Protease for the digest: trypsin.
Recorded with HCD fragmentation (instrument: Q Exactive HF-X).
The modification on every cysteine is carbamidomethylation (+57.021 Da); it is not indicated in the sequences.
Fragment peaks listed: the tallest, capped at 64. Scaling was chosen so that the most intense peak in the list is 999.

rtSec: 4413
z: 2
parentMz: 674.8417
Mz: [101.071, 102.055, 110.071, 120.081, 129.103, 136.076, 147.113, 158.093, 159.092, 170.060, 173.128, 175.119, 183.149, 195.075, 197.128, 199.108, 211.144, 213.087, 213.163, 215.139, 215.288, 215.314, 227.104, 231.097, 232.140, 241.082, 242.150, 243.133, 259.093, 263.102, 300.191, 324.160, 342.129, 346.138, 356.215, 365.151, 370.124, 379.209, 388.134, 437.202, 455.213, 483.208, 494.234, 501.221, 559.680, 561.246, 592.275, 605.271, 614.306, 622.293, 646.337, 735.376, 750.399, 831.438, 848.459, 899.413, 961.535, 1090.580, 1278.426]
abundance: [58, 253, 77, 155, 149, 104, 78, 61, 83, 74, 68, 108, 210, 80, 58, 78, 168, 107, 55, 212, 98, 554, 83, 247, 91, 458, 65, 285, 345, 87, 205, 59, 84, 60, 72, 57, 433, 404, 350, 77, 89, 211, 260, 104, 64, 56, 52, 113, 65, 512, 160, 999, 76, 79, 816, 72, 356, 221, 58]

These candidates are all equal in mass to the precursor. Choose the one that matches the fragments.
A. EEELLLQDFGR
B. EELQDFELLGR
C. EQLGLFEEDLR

A

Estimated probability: 99%
Fragment ions:
101.071  imm Q
102.055  a1
120.081  imm F
158.093  y1-NH3
175.119  y1
215.139  int(EL-CO)
231.097  a2
232.140  y2
241.082  b2-H2O
242.150  int(LQ)
243.133  int(EL)
259.093  b2
263.102  int(DF)
356.215  int(ELL)
370.124  b3-H2O
379.209  y3
388.134  b3
483.208  b4-H2O
494.234  y4
501.221  b4
605.271  y5-NH3
614.306  b5
622.293  y5
735.376  y6
831.438  y7-NH3
848.459  y7
961.535  y8
1090.580  y9